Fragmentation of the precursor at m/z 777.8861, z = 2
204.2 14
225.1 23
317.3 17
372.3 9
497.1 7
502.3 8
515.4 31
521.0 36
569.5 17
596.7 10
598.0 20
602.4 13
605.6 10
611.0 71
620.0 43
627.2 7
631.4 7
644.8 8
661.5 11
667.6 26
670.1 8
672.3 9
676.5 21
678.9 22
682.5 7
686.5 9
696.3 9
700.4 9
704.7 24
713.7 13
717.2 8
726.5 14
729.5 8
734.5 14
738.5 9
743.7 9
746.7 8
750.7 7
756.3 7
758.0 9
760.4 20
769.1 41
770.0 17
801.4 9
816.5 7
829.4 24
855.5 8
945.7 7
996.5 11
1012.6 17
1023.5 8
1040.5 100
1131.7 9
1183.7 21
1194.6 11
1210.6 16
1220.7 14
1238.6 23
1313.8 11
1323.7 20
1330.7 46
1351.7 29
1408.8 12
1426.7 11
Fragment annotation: y2 204.2 | y3 317.3 | y5 515.4 | y7 726.5 | y8 855.5 | y10 1183.7 | y11 1330.7 | y12 2+ 734.5 | b2 225.1 | b3 372.3 | b5 700.4 | b6 829.4 | b8 1040.5 | b8 2+ 521.0 | b9 2+ 569.5 | b10 1238.6 | b10 2+ 620.0 | b11 1351.7 | b11 2+ 676.5 | b12 1408.8 | b5-H2O 682.5 | b8-NH3 1023.5 | b10-H2O 1220.7 | b10-H2O 2+ 611.0 | a5 672.3 | a6 801.4 | a8 1012.6 | a10 1210.6 | a11 1323.7 | p-H2O 2+ 769.1
Peptide call: SHFD(+57.02)REPNPTLGK (70%)
Precursor neutral mass: 1553.758 Da

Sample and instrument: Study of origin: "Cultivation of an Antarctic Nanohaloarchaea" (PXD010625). Cleaved with trypsin. Mass spectrometer: Orbitrap Fusion Lumos. MS2 resolution: low (0.5 m/z tolerance).